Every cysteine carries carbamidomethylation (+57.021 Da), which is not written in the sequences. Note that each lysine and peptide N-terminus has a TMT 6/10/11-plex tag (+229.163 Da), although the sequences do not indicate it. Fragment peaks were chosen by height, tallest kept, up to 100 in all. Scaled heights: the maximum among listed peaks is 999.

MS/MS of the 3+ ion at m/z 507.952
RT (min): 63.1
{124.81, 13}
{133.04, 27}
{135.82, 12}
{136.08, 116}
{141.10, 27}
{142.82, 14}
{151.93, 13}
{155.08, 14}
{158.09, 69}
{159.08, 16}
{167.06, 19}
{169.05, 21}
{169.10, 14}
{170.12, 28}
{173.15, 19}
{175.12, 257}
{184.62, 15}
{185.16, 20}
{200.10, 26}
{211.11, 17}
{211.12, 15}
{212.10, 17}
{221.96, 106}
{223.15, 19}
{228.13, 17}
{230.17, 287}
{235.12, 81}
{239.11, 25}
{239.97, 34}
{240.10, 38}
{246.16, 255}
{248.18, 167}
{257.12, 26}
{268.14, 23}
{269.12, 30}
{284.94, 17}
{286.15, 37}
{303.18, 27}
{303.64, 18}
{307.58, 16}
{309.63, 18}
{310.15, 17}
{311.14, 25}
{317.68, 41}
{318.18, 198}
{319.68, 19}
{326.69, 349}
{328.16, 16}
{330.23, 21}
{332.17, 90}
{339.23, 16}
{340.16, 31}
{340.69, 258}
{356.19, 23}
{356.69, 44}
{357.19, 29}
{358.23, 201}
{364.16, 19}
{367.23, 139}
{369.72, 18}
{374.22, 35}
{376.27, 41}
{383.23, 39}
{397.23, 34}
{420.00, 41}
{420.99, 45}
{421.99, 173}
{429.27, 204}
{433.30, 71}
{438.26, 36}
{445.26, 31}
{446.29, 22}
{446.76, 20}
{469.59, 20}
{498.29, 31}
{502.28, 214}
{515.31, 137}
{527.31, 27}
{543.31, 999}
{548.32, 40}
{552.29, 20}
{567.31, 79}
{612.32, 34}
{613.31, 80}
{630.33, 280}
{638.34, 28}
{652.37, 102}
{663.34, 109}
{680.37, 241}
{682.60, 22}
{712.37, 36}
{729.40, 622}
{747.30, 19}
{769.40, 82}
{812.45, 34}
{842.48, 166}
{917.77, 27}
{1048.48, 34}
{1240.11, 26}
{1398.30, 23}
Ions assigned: 175.12 y1 +R, 303.18 y2 +Q, 374.22 y3 +A, 630.33 y5 +QQ, 729.40 y6 +V, 842.48 y7 +I, 358.23 b1 +Q, 429.27 b2 +A, 543.31 b3 +N, 680.37 b4 +H, 340.69 b4²⁺, 397.23 b5²⁺ +I, 446.76 b6²⁺ +V, 158.09 y1-NH3, 286.15 y2-NH3, 357.19 y3-NH3, 613.31 y5-NH3, 712.37 y6-NH3, 356.69 y6-NH3²⁺, 663.34 b4-NH3, 332.17 b4-NH3²⁺, 330.23 a1, 515.31 a3, 652.37 a4, 200.10 int QA, 228.13 int VQ, 257.12 int QQ, 328.16 int QQA, 356.19 int VQQ, 230.17 tag ion
Top candidate: QANHIVQQAQR, confident
Chemical formula: C61[13C]4H109N22[15N]O19
Calculated monoisotopic mass: 1520.8375 Da
Intensity explained: 57%
Backbone bonds with an ion: 9 of 10
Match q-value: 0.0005
Neutral mass: 1520.834 Da
Residues whose order the peaks leave open: none

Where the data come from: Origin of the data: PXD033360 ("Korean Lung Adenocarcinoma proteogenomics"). Source organism: Homo sapiens. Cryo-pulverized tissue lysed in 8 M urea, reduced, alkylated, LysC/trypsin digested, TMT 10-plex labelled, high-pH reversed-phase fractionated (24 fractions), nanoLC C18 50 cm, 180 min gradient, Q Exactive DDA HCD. The sample: material: lung tissue; clinical group: never-smoker lung adenocarcinoma without EGFR or ALK alteration; extract: tryptic peptides, high-pH reversed-phase fraction, global proteome; fraction: 6. The peptides come from proteins digested with trypsin. Fragmentation was carried out by HCD, with Q Exactive as the instrument.